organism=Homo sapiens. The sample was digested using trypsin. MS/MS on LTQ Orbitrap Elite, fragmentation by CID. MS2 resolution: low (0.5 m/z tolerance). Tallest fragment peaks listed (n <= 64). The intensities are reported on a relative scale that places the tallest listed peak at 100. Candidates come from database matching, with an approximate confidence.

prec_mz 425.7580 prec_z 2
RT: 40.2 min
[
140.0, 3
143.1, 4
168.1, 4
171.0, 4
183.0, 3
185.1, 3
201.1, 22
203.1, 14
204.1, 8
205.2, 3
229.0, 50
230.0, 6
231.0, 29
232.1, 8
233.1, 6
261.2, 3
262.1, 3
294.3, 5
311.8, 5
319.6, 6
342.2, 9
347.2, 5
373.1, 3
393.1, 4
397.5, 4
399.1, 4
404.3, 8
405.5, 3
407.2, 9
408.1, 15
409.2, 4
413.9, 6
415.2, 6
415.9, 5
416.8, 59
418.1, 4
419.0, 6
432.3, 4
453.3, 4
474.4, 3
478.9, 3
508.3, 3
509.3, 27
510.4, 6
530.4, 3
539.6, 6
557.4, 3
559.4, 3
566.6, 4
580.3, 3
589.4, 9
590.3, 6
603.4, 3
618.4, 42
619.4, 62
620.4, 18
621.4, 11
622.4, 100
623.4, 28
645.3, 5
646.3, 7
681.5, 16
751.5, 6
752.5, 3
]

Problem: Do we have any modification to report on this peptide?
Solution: Yes, this peptide carries a heavy SILAC label on R7.

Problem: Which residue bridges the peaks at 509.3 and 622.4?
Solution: With a residue mass of 113.1, leucine or isoleucine (L/I) matches the gap of 113.1.

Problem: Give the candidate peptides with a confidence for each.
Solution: VELSQLR[Label:13C(6)] (fairly confident)

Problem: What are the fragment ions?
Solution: y5+ (622.4); precursor-H2O++ (416.8); b2+ (229.0); y5+ isotope (623.4); y4+ (509.3); a2+ (201.1); b3+ (342.2); y3-H2O+ (404.3); y6+ (751.5); y4+ isotope (510.4); y2+ (294.3); b5+ (557.4); y6+ isotope (752.5); y3-H2O+ isotope (405.5)

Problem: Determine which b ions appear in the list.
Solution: b2, b3 and b5.

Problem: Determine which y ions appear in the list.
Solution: y2, y4, y5 and y6.

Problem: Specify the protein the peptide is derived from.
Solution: Large ribosomal subunit protein uL29 (RPL35, P42766), residues 26 to 32; the same sequence is also encoded elsewhere (other genes: 2).